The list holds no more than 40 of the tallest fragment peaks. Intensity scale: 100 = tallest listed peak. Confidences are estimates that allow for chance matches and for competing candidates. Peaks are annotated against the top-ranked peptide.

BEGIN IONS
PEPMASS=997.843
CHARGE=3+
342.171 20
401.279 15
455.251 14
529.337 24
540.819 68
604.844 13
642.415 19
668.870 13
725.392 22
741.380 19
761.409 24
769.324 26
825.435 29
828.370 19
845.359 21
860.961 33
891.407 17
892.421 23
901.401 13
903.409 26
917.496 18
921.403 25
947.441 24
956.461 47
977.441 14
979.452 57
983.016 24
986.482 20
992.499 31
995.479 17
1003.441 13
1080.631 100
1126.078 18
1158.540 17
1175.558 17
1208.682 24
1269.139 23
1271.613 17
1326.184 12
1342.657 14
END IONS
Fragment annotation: [(1080.631, "y9"), (540.819, "y9++"), (956.461, "b9"), (860.961, "y15++"), (825.435, "y14++"), (761.409, "y13++"), (1208.682, "y10"), (983.016, "y17++"), (529.337, "y4"), (1269.139, "y23++"), (342.171, "b3"), (741.380, "b7"), (642.415, "y5"), (1126.078, "y20++"), (917.496, "y16++"), (1158.540, "b11"), (1271.613, "b12"), (401.279, "y3"), (1342.657, "b13"), (455.251, "b4"), (668.870, "y11++"), (604.844, "y10++")]
Peptide call: NNILSQASQAMLAQANQQPQNVLQLLR
Reliability: fairly confident, 90%
PTMs: none
Chemical formula: C126H215N41O41S
Theoretical neutral mass: 2990.5720 Da
Cleavages seen: 15 of 26
Observed mass: 2990.507 Da
Order taken from the database: N1-I3, S5-A7, S8-Q9, A15-N16, P19-V22, L25-R27

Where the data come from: Peptides were produced with trypsin as the protease.